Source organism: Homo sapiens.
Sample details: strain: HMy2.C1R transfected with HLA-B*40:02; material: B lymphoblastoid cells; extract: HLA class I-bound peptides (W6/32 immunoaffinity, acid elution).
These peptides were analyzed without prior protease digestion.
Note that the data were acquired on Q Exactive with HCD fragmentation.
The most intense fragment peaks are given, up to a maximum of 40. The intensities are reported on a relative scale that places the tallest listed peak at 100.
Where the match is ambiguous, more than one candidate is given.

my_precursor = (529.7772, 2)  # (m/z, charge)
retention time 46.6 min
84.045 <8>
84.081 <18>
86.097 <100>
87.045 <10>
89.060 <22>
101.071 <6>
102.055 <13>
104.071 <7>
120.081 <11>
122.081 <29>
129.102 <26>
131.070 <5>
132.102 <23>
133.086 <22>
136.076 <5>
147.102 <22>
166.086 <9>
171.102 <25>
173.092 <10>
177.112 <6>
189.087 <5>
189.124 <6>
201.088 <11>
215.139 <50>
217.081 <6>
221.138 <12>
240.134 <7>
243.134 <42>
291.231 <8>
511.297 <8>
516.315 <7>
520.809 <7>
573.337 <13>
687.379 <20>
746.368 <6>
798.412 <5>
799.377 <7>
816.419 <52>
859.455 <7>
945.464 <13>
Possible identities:
* LEENGERVL | very high
Mods: none
Error: -0.5 ppm
Explained intensity: 52%
Bonds covered: 6 of 8
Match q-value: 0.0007
Order not fixed by the main ion series: E6-V8
Peak identities: 132.102: y1, 516.315: y4, 573.337: y5, 687.379: y6, 816.419: y7, 945.464: y8, 243.134: b2, 798.412: y7-H2O, 215.139: a2, 84.045: immonium E-H2O, 86.097: immonium L/I, 102.055: immonium E